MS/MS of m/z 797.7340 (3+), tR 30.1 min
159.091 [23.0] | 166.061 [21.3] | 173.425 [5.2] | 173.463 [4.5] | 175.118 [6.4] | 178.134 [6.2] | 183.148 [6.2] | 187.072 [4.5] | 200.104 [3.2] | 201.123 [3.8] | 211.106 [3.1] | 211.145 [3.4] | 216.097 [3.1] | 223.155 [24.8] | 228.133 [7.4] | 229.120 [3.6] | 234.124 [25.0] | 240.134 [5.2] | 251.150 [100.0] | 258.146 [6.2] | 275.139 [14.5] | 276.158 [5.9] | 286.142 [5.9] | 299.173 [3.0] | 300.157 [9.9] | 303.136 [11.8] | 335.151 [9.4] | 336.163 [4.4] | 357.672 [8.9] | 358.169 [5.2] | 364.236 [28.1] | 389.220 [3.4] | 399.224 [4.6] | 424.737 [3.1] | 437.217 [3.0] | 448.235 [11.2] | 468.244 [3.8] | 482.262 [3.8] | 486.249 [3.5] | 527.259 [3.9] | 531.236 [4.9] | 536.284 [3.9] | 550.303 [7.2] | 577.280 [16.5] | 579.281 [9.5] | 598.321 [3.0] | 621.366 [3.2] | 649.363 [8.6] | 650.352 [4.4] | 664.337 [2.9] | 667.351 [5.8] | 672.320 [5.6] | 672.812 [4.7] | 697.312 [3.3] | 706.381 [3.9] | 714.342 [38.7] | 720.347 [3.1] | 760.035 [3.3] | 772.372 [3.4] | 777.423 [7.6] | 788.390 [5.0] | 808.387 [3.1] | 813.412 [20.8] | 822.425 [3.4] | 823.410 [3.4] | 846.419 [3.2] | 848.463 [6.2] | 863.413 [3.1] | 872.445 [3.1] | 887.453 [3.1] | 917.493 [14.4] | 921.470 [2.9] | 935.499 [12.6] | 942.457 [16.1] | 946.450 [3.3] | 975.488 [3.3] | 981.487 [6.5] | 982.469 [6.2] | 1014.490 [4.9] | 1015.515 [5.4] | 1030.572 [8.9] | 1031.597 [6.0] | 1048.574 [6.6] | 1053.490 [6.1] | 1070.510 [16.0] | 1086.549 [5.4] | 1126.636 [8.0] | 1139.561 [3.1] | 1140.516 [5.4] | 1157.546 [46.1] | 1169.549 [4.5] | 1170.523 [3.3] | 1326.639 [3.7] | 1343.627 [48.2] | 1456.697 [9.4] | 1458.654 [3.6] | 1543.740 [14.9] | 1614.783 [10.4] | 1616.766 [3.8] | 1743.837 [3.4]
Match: LHIGEVQASIWSQEVHEIC[+57.0215]R
Reliability: 0.99
Close rivals: none
Mods: carbamidomethylation on C19
Chemical formula: C104H163N31O32S
Error: +0.0 ppm
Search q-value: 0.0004
Protein: Aspartate--ammonia ligase (asnA, P58824)
Position in protein: 301-320
Neutral mass: 2390.180 Da
Order not shown by the fragments: G4-E5
Fragment ions: 175.118 -> y1, 335.151 -> y2, 448.235 -> y3, 577.280 -> y4, 714.342 -> y5, 357.672 -> y5^2, 813.412 -> y6, 942.457 -> y7, 1070.510 -> y8, 1157.546 -> y9, 579.281 -> y9^2, 1343.627 -> y10, 672.320 -> y10^2, 1456.697 -> y11, 1543.740 -> y12, 772.372 -> y12^2, 1614.783 -> y13, 921.470 -> y15^2, 1014.490 -> y17^2, 1139.561 -> y19^2, 251.150 -> b2, 364.236 -> b3, 550.303 -> b5, 649.363 -> b6, 777.423 -> b7, 389.220 -> b7^2, 848.463 -> b8, 424.737 -> b8^2, 935.499 -> b9, 468.244 -> b9^2, 1048.574 -> b10, 697.312 -> y5-17, 1053.490 -> y8-17, 1140.516 -> y9-17, 720.347 -> y11-17^2, 863.413 -> y14-17^2, 917.493 -> b9-18, 1030.572 -> b10-18, 223.155 -> a2, 187.072 -> int GE, 200.104 -> int QA, 201.123 -> int SI, 216.097 -> int SQ, 228.133 -> int VQ, 229.120 -> int EV, 286.142 -> int GEV, 299.173 -> int VQA, 300.157 -> int IGE, 399.224 -> int IGEV, 437.217 -> int HIGE, 159.091 -> Imm-W

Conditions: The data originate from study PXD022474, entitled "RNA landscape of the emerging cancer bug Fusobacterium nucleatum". The sample was sourced from Fusobacterium nucleatum subsp. nucleatum ATCC 23726. The sample: strain: ATCC 23726. Protein digestion was performed with trypsin. Data were collected with HCD fragmentation on Orbitrap Fusion.